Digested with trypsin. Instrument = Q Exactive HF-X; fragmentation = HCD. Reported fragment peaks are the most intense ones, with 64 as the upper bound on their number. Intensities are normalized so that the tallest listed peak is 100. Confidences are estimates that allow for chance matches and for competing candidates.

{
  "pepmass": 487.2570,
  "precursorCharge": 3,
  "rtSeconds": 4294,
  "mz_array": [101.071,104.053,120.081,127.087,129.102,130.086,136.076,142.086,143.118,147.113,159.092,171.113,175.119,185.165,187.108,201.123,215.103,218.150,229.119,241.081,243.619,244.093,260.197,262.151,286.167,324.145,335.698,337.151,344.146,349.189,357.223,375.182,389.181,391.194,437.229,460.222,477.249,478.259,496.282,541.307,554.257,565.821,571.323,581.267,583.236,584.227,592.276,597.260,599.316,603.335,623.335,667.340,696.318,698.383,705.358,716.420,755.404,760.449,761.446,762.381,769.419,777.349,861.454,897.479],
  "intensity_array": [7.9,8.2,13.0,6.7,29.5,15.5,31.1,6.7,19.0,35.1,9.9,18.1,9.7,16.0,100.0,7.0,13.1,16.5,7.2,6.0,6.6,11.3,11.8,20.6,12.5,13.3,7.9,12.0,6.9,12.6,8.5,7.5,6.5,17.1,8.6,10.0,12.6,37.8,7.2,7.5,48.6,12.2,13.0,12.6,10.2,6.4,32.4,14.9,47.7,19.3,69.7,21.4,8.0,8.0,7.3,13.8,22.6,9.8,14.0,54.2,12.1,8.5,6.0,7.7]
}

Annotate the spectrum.
- y(1), 147.113
- y(2), 218.150
- y(3), 349.189
- y(4), 477.249
- y(5), 592.276
- y(6), 705.358
- y(7), 762.381
- y(8), 861.454
- y(10)^2, 565.821
- y(11)^2, 623.335
- b(2), 215.103
- b(4)^2, 243.619
- b(5), 599.316
- b(6), 698.383
- b(7), 755.404
- y(1)-H2O, 129.102
- y(1)-NH3, 130.086
- y(2)-NH3, 201.123
- y(4)-NH3, 460.222
- a(2), 187.108
- a(5), 571.323
- GL-CO internal, 143.118
- GL internal, 171.113
- LD internal, 229.119
- DQ internal, 244.093
- imm(Q), 101.071
- imm(M), 104.053

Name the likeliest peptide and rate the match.
DVDRIVGLDQMAK, very high, 99%

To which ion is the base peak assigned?
Peak at m/z 187.108, assigned a(2): the first 2 residues (DV), charge 1+, minus CO.

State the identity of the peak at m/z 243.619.
m/z 243.619 is labelled b(4)^2, which refers to the first 4 residues (DVDR), charge 2+.

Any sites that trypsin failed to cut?
Missed cleavage count: 1; located after R4.

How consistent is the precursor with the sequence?
The error is -0.6 ppm, given a calculated m/z of 487.2573.